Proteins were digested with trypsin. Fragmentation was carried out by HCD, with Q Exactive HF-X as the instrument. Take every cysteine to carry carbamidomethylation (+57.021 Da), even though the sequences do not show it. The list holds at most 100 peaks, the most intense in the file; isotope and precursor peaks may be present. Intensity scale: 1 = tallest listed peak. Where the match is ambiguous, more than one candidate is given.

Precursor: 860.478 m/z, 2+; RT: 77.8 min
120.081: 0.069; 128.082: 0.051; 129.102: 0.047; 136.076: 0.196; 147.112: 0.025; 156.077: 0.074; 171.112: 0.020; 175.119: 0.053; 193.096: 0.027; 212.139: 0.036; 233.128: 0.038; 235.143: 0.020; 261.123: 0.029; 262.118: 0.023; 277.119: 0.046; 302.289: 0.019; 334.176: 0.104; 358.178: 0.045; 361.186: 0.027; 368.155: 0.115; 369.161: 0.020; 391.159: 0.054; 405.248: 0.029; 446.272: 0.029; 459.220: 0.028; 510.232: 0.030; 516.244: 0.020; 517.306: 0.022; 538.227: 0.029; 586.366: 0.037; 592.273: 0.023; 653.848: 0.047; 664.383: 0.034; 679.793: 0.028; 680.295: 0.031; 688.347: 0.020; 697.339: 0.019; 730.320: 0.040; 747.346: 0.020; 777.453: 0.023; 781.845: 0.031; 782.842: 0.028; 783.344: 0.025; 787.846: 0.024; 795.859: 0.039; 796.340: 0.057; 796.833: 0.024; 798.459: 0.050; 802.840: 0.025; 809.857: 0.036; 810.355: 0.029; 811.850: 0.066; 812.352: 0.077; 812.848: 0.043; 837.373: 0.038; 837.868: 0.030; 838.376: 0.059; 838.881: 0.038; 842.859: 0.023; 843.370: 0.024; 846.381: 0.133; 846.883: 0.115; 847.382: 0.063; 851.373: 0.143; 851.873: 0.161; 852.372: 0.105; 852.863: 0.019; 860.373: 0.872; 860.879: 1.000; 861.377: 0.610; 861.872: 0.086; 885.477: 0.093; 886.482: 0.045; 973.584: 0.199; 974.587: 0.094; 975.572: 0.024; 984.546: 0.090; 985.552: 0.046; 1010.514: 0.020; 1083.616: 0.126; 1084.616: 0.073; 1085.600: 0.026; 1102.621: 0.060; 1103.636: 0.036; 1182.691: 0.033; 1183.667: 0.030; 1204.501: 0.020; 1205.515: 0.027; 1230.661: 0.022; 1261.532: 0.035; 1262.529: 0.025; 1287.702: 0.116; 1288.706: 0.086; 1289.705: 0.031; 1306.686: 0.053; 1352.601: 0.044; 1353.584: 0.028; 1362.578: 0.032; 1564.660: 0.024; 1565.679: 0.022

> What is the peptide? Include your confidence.
IGYVGQEPVLFAGTIR - confident

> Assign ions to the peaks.
120.081 = imm. F; 136.076 = imm. Y; 171.112 = b2+; 175.119 = y1+; 334.176 = b3+; 446.272 = y4+; 517.306 = y5+; 664.383 = y6+; 777.453 = y7+; 973.584 = y9+; 974.587 = y9+ isotope; 1085.600 = y10-NH3+; 1102.621 = y10+; 1230.661 = y11+; 1287.702 = y12+; 1288.706 = y12+ isotope; 1289.705 = y12+ 2nd isotope
Another precursor seems to contribute: FENFVVVSPDVGGVVR [z=2] - 277.119 = b2+; 391.159 = b3+; 538.227 = b4+; 586.366 = y6+; 885.477 = y9+; 984.546 = y10+; 1083.616 = y11+